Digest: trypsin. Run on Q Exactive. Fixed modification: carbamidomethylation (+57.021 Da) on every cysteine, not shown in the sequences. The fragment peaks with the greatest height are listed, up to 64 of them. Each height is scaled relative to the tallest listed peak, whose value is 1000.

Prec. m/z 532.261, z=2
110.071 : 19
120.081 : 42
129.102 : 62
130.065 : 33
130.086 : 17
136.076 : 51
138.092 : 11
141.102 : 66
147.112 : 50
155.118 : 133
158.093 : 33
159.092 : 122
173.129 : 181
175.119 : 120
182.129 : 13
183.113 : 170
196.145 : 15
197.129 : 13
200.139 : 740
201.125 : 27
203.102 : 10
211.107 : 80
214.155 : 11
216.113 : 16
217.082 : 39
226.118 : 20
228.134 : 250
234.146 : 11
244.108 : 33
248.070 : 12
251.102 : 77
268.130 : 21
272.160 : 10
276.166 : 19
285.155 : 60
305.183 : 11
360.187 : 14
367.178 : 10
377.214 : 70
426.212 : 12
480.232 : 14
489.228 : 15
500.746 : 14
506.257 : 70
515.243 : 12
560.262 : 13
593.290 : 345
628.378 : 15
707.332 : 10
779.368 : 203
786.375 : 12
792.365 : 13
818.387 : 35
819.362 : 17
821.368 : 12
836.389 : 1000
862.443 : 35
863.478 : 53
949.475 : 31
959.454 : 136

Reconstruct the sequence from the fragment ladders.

Precursor m/z = 532.261, charge = 2+, neutral mass = 1062.507 Da.

Starting from water plus a proton (19.018), the y series reads from the C-terminus:
y1 175.119: +156.101 = R
y2 276.166: +101.047 = T
y3 377.214: +101.048 = T
y4 506.257: +129.043 = E
y5 593.290: +87.033 = S
y6 779.368: +186.078 = W
y7 836.389: +57.021 = G
y8 949.475: +113.086 = L/I
Gap between the last y ion and the whole peptide (MH+): 114.04 = N

We read the b series from the N-terminus, starting from a proton (1.007):
b2 228.134: +227.127 = possibly A + R, or L/I + N, or Q + V (order not shown)
b3 285.155: +57.021 = G

Match: NLGWSETTR, calculated mass 1062.509 Da. Caveat: nothing in these steps tells L from I.

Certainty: near certain, 99%
Annotation: y1+ = 175.119, y2+ = 276.166, y3+ = 377.214, y4+ = 506.257, y5+ = 593.290, y6+ = 779.368, y7+ = 836.389, y8+ = 949.475, b2+ = 228.134, b3+ = 285.155, y1-NH3+ = 158.093, y3-NH3+ = 360.187, y4-NH3+ = 489.228, y7-H2O+ = 818.387, y7-NH3+ = 819.362, b2-NH3+ = 211.107, b3-NH3+ = 268.130, a2+ = 200.139, internal TT = 203.102, internal GW-CO = 216.113, internal SE = 217.082, internal GW = 244.108, imm(W) = 159.092